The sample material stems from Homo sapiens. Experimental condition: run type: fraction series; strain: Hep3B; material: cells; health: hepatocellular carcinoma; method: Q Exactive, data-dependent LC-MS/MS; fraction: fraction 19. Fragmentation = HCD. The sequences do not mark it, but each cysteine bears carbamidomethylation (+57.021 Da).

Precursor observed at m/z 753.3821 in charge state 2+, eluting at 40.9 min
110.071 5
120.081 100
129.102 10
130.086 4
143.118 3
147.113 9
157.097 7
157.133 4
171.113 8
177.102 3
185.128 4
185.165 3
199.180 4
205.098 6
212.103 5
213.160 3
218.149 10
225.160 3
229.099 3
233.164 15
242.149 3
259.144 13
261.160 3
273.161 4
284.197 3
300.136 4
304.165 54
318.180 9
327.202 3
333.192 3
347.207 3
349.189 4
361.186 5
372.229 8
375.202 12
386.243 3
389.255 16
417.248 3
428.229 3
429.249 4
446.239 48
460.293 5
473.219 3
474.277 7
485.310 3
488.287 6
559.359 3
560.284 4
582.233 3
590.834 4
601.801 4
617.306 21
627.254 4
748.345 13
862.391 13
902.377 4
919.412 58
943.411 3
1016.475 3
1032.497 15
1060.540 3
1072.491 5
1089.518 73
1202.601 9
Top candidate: VGFIGLGNMGNPMAK - very strong
Modified residues: none
Molecular formula: C66H108N18O18S2
Precursor mass error: -2.3 ppm
Bond coverage: 13 of 14
Taxon: Homo sapiens
Precursor neutral mass: 1504.750 Da
Order not fixed by the main ion series: V1-G2
Fragment annotation: y1 = 147.11, y2 = 218.15, y3 = 349.19, y4 = 446.24, y5 = 560.28, y6 = 617.31, y7 = 748.35, y8 = 862.39, y9 = 919.41, y10 = 1032.50, y11 = 1089.52, y12 = 1202.60, y12²⁺ = 601.80, b2 = 157.10, b3 = 304.17, b4 = 417.25, y1-NH3 = 130.09, y4-H2O = 428.23, y9-NH3 = 902.38, y11-NH3 = 1072.49, a2 = 129.10, a4 = 389.26, int IG-CO = 143.12, int IG = 171.11, int GF-CO = 177.10, int GF = 205.10, int NP = 212.10, int PM = 229.10, int FI-CO = 233.16, int FI = 261.16, int IGL = 284.20, int PMA = 300.14, int GFI = 318.18, int GFIG = 375.20, imm. F = 120.08